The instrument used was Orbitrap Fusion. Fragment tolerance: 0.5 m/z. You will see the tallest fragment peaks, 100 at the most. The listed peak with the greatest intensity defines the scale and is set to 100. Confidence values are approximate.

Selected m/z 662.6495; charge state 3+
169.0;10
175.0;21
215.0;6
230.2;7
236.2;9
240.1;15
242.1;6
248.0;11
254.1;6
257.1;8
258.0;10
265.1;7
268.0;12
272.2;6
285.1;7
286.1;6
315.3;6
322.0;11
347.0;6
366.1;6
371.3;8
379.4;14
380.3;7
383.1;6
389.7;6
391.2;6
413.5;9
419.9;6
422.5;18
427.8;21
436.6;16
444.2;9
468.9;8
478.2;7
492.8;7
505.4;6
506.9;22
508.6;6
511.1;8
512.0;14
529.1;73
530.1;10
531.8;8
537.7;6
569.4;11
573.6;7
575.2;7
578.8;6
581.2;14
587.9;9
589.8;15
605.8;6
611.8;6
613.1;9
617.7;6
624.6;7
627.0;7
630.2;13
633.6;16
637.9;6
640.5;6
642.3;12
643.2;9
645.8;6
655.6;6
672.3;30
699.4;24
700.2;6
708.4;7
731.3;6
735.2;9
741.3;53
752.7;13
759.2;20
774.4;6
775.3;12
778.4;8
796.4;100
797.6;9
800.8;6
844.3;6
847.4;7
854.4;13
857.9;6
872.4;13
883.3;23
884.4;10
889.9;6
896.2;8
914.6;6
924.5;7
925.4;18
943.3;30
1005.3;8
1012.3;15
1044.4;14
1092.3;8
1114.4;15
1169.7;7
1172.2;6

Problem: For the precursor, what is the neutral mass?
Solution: A neutral mass of 1984.927 Da follows from (m/z − 1.00728) × 3.

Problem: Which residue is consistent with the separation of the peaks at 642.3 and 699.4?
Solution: They sit 57.1 apart, and that matches glycine (G) (residue mass 57.0).

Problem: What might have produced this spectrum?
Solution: [TMT6plex]-S[Phospho]FQSLAC[Carbamidomethyl]SPGLPAADR
Chance of being right: 98%

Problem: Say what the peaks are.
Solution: 175.0 is y1, 529.1 is y5, 530.1 is y5 M+1, 630.2 is precursor-98^3, 642.3 is y6, 672.3 is b3, 699.4 is y7, 700.2 is y7 M+1, 741.3 is b4-18, 759.2 is b4, 774.4 is b5-98, 796.4 is y8, 872.4 is b5, 883.3 is y9, 884.4 is y9 M+1, 925.4 is b6-18, 943.3 is b6, 1005.3 is b7-98, 1114.4 is y11

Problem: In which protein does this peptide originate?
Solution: PDZ and LIM domain protein 2 (PDLIM2, Q96JY6), residues 154 to 169.